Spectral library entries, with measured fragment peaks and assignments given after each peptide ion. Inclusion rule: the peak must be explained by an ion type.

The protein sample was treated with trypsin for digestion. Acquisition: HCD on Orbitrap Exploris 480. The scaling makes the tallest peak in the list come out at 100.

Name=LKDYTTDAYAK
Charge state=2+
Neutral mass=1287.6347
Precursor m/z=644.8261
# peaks
129.10   100 (y1-H2O)
1047.46   27 (y9)
136.08   16 (immonium Y)
147.11   14 (y1)
932.43   10 (y8)
218.15   9 (y2)
588.28   7 (y10++)
242.19   7 (b2)
130.09   7 (y1-NH3)
452.25   7 (y4)
769.37   7 (y7)
381.21   5 (y3)
357.21   5 (b3)
668.33   4 (y6)
200.14   3 (y2-H2O)
201.12   3 (y2-NH3)
635.82   3 (parent-H2O++)
END
Posterior probability: 0.99

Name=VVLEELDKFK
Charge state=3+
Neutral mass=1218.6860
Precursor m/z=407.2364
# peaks
120.08   100 (immonium F)
129.10   40 (y1-H2O)
215.14   29 (LE-CO internal)
171.15   27 (a2)
908.47   15 (y7)
185.16   14 (VL-CO internal)
779.42   14 (y6)
147.11   12 (y1)
243.13   12 (LE internal)
130.08   6 (y1-NH3)
199.14   6 (b2)
294.18   6 (y2)
213.16   6 (VL internal)
537.30   6 (y4)
650.38   6 (y5)
244.13   6 (DK internal)
445.73   5 (y7-H2O++)
422.27   4 (y3)
END
Posterior probability: 0.99